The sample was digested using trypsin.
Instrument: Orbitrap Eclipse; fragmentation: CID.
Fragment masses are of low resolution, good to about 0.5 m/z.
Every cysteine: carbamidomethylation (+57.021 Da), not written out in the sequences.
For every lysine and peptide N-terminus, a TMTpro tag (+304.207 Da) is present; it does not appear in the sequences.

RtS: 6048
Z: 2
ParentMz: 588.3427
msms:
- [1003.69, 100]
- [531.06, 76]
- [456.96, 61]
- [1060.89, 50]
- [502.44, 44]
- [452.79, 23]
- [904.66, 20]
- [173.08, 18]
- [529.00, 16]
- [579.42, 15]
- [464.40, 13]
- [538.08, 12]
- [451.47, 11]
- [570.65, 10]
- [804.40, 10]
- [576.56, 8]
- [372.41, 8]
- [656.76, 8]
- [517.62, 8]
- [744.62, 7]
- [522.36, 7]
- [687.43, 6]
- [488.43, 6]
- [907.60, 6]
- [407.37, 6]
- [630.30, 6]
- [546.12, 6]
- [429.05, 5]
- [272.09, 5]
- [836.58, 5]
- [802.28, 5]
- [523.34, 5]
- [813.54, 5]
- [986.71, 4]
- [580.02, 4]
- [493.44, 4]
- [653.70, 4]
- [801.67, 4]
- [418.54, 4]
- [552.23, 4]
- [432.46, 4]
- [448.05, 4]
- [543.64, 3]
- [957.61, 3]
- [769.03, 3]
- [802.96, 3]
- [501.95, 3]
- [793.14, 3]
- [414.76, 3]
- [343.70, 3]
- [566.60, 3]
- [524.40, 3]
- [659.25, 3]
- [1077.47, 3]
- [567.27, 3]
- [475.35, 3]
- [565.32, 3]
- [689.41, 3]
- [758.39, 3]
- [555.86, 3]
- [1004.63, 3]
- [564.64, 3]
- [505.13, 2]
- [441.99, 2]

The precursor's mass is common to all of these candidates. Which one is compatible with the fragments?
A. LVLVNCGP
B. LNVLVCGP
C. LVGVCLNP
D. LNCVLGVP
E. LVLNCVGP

E, namely LVLNCVGP. Matches (b and y ions) = 9 for A, 7 for B, 6 for C, 5 for D and 13 for E.

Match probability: 99%
Annotation: 173.08 -> y2; 418.54 -> b1; 517.62 -> b2; 579.42 -> p-18^2+; 744.62 -> b4; 758.39 -> y7; 904.66 -> b5; 986.71 -> b6-17; 1003.69 -> b6; 1004.63 -> b6 iso1; 1060.89 -> b7